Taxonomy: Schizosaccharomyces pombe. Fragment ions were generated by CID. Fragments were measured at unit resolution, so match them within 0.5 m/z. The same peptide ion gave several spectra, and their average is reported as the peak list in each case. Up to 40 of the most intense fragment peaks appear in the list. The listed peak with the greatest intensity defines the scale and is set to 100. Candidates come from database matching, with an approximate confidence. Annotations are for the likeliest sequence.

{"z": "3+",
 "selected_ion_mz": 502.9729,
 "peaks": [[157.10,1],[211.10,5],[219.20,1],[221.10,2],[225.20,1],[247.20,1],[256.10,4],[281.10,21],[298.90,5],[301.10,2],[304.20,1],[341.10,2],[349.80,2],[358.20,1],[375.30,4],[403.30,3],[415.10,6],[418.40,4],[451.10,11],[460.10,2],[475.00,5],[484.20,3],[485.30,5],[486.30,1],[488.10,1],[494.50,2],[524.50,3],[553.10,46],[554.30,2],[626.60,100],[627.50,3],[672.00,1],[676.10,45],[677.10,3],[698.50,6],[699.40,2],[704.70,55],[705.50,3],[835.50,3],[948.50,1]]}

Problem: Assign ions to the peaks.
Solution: y6 at 698.50, y6^2 at 349.80, y7 at 835.50, y7^2 at 418.40, y8^2 at 475.00, y9^2 at 524.50, y10^2 at 553.10, y11^2 at 626.60, y12^2 at 676.10, y12^3 at 451.10, y13^2 at 704.70, b3 at 256.10, b4 at 403.30, a4 at 375.30, y6 iso1 at 699.40

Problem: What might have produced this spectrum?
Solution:
- VGVFGVLHPLVLEK: confident

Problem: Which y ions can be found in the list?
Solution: y6, y7, y8, y9, y10, y11, y12 and y13.

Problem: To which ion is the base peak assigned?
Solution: m/z 626.60 is identified as y11^2, representing the last 11 residues (FGVLHPLVLEK), charge 2+.